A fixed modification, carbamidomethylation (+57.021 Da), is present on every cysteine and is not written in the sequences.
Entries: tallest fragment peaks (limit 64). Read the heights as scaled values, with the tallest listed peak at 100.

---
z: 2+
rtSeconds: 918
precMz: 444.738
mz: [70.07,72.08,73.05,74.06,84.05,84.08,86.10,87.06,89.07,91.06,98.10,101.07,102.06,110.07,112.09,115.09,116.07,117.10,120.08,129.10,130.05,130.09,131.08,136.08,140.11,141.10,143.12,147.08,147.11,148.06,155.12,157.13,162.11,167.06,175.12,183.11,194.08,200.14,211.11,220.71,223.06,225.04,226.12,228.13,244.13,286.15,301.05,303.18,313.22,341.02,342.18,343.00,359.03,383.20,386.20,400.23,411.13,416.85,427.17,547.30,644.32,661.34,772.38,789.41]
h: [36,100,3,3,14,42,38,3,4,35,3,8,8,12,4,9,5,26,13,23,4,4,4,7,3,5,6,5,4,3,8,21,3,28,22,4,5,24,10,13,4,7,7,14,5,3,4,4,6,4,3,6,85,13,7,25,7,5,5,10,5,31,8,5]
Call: VQNFPQR [99%]
PTMs: none
Share of listed intensity explained: 42%
Cleavages seen: 6 of 6
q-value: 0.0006
Source protein: Ag15 protein (Ag15, Q9U935)
Location: 110-116
Neutral mass: 887.461 Da
Order not shown by the fragments: none
Explained peaks: {"70.07": "immonium P", "72.08": "immonium V", "84.05": "immonium Q-NH3", "87.06": "immonium N", "101.07": "immonium Q", "112.09": "immonium R-NH3", "120.08": "immonium F", "175.12": "y1", "200.14": "a2", "211.11": "b2-NH3", "228.13": "b2", "286.15": "y2-NH3", "303.18": "y2", "342.18": "b3", "383.20": "y3-NH3", "400.23": "y3", "547.30": "y4", "644.32": "y5-NH3", "661.34": "y5", "772.38": "y6-NH3", "789.41": "y6"}

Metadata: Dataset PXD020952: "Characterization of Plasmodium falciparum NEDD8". Source species: Plasmodium falciparum D10. The sample: strain: D10; material: asexual erythrocytic stage parasites (saponin-isolated); genotype: expressing HA-tagged PfNEDD8; treatment: anti-HA immunoprecipitation; medium: RPMI1640-albumax in human erythrocytes; time: asynchronous culture; extract: anti-HA immunoprecipitate, in-gel trypsin digest. Digestion of the proteins employed trypsin. Spectra were recorded on Q Exactive HF using HCD fragmentation.